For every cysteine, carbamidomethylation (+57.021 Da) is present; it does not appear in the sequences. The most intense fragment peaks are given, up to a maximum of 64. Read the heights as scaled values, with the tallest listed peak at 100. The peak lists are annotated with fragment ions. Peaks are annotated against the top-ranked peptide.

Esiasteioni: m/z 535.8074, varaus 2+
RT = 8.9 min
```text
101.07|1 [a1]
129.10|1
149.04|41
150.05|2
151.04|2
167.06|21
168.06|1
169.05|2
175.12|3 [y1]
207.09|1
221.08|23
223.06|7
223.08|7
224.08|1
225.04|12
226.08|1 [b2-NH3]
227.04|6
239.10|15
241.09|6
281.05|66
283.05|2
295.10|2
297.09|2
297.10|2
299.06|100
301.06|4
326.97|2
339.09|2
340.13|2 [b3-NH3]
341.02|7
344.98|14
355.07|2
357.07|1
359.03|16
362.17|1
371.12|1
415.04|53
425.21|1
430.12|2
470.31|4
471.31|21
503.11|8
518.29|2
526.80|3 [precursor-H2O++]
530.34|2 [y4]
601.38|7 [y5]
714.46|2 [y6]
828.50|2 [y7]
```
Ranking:
- QNNIAVQKR (prob. 90%)
Mods: none | Precursor mass error: +0.9 ppm | Share of listed intensity explained: 5% | Bond coverage: 5 of 8 | Protein: Eukaryotic translation initiation factor 3 subunit C (NIP1, P32497) | Observed mass: 1069.600 Da | Residues whose order the peaks leave open: Q1-N2, V6-K8

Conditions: Taxonomy: Saccharomyces cerevisiae. The sample: strain: W303 background; material: cell extract immunoprecipitate; time: mid S-phase; extract: IgG immunoprecipitation, gel lane cut into 40 slices. The protease used was trypsin. The spectra were recorded on Orbitrap Exploris 480.